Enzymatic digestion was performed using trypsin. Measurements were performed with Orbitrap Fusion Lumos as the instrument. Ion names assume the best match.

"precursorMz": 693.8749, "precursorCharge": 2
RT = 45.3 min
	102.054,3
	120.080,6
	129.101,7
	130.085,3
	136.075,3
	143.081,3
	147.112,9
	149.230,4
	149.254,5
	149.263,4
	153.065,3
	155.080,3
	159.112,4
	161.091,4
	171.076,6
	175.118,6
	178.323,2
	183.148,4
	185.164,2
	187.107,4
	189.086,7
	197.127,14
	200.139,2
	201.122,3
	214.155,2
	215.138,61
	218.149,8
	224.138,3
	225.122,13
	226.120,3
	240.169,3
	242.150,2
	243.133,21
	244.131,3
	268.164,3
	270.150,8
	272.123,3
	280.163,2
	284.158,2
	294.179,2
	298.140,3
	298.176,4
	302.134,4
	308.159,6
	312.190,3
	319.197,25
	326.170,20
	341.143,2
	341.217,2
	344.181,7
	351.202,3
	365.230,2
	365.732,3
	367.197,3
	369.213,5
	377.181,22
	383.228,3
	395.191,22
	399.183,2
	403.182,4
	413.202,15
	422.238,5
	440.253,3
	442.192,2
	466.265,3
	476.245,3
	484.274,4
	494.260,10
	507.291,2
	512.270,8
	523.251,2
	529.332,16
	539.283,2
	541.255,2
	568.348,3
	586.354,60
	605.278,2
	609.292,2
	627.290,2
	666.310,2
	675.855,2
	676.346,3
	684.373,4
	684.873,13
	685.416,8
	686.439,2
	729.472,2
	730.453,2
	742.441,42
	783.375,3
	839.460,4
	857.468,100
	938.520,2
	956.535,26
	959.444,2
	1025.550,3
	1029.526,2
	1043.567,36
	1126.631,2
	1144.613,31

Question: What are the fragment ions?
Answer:
147.112 → y1 +K
218.149 → y2 +A
319.197 → y3 +T
529.332 → y5 +PI
586.354 → y6 +G
685.416 → y7 +V
742.441 → y8 +G
857.468 → y9 +D
956.535 → y10 +V
1043.567 → y11 +S
1144.613 → y12 +T
243.133 → b2 +EL
344.181 → b3 +T
129.101 → y1-H2O
130.085 → y1-NH3
200.139 → y2-H2O
201.122 → y2-NH3
568.348 → y6-H2O
839.460 → y9-H2O
938.520 → y10-H2O
1025.550 → y11-H2O
225.122 → b2-H2O
326.170 → b3-H2O
413.202 → b4-H2O
512.270 → b5-H2O
627.290 → b6-H2O
102.054 → a1
215.138 → a2
684.873 → prec-H2O²⁺
155.080 → GP internal
159.112 → SV-CO internal
161.091 → TS-CO internal
171.076 → TS-H2O internal
187.107 → SV internal
189.086 → TS internal
268.164 → GPI internal
272.123 → VDG internal
294.179 → PIT-H2O internal
302.134 → SVD internal
312.190 → PIT internal
369.213 → GPIT internal
383.228 → PITA internal
403.182 → TSVD internal

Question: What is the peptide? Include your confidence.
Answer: ELTSVDGVGPITAK (99%)

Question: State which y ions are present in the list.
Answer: y1, y2, y3, y5, y6, y7, y8, y9, y10, y11 and y12.

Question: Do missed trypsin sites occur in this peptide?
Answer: No, none.

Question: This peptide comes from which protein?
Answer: Fanconi anemia group M protein (HNP88_001478, A0A7J9NP89), residues 730 to 743; number of other genes with the same peptide: 1.